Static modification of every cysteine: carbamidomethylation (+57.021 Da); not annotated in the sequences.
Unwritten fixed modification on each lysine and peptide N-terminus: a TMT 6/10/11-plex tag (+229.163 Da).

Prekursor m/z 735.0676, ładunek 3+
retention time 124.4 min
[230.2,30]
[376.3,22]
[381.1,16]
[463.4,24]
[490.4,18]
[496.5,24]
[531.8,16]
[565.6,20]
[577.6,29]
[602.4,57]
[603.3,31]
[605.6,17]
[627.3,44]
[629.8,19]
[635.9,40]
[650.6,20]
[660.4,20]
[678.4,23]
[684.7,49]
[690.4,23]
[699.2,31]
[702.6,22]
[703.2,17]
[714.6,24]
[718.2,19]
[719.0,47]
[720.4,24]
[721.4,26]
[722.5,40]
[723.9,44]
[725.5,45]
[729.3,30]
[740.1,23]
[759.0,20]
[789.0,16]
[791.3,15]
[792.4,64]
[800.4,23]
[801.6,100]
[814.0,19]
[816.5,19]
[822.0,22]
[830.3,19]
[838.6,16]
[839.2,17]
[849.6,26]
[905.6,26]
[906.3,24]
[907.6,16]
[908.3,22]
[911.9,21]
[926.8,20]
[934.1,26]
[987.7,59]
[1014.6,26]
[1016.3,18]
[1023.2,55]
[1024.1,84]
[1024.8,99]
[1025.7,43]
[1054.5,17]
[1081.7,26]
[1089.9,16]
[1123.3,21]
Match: YIAIASTTVETAEPEK, carrying a sodium ion in place of a proton (+21.982 Da) at an undetermined site
ID confidence: 0.40
Marked peaks:
[230.2,30] ?
[376.3,22] y(1)+
[381.1,16] ?
[463.4,24] y(6)++
[490.4,18] ?
[496.5,24] ?
[531.8,16] ?
[565.6,20] ?
[577.6,29] y(8)++ or b(3)+
[602.4,57] y(3)+
[603.3,31] ?
[605.6,17] ?
[627.3,44] ?
[629.8,19] ?
[635.9,40] ?
[650.6,20] ?
[660.4,20] ?
[678.4,23] y(10)++
[684.7,49] ?
[690.4,23] b(4)+ or b(11)++
[699.2,31] ?
[702.6,22] ?
[703.2,17] ?
[714.6,24] ?
[718.2,19] ?
[719.0,47] ?
[720.4,24] ?
[721.4,26] ?
[722.5,40] ?
[723.9,44] ?
[725.5,45] ?
[729.3,30] precursor-H2O+++
[740.1,23] ?
[759.0,20] ?
[789.0,16] ?
[791.3,15] ?
[792.4,64] b(13)-H2O++
[800.4,23] ?
[801.6,100] b(13)++
[814.0,19] y(13)++
[816.5,19] ?
[822.0,22] ?
[830.3,19] ?
[838.6,16] ?
[839.2,17] ?
[849.6,26] y(14)++
[905.6,26] ?
[906.3,24] y(15)++
[907.6,16] y(6)-H2O+
[908.3,22] ?
[911.9,21] ?
[926.8,20] ?
[934.1,26] ?
[987.7,59] ?
[1014.6,26] ?
[1016.3,18] ?
[1023.2,55] ?
[1024.1,84] ?
[1024.8,99] ?
[1025.7,43] ?
[1054.5,17] y(7)+
[1081.7,26] ?
[1089.9,16] ?
[1123.3,21] ?

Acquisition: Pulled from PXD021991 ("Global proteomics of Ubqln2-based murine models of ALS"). The study's record names Homo sapiens and Mus musculus. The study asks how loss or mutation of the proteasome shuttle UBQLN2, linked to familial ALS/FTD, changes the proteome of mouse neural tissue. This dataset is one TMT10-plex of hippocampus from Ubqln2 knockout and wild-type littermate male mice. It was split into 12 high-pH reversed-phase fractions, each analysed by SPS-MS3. Conditions of this sample: material: hippocampus; tmt channels: Ubqln2 knockout and wild type littermates mixed; method: TMT10-plex SPS-MS3, Orbitrap Fusion; fraction: 6. Protease: trypsin. The technique used to fragment the peptides was CID. Low-resolution MS/MS; allow 0.5 m/z on fragment masses.